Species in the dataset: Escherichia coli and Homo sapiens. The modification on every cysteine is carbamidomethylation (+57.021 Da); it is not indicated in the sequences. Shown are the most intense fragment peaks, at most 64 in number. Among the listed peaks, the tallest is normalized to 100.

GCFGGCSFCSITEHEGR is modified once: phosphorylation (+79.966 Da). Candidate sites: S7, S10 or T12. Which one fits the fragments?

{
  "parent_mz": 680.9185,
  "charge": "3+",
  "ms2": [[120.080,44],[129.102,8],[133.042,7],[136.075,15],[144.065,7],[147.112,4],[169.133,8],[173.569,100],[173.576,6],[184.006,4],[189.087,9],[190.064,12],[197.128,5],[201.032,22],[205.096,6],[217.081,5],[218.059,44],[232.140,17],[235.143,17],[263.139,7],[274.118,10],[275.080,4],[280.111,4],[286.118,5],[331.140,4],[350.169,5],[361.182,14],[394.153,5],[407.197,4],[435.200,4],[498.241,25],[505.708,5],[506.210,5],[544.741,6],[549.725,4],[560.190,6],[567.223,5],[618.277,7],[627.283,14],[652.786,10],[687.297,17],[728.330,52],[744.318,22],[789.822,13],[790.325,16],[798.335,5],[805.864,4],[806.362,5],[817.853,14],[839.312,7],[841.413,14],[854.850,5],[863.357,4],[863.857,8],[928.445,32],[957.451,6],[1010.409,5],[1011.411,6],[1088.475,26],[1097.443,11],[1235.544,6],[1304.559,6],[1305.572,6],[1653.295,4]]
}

The modification is assigned to S7: GCFGGCS[Phospho]FCSITEHEGR. The evidence from y10++ at 618.277, y8 at 928.445 and y9 at 1088.475 fits S7 and not S10. Take y6 at 728.330, y8 at 928.445 and y9 at 1088.475: this evidence fits S7 and not T12.

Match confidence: very high, 99%
Matched peaks: 728.330: y6, 120.080: imm. F, 218.059: b2, 928.445: y8, 1088.475: y9, 498.241: y4, 232.140: y2, 790.325: y14-H3PO4++ iso1, 627.283: y5, 841.413: y7, 361.182: y3, 789.822: y14-H3PO4++, 190.064: a2, 652.786: y11-H3PO4++, 863.857: y15-H3PO4++ iso1, 618.277: y10++, 133.042: imm. C(cam), 1305.572: y11-H3PO4 iso1, 1304.559: y11-H3PO4, 544.741: y9++, 205.096: internal FG, 1235.544: y10, 275.080: internal GGC, 863.357: y15-H3PO4++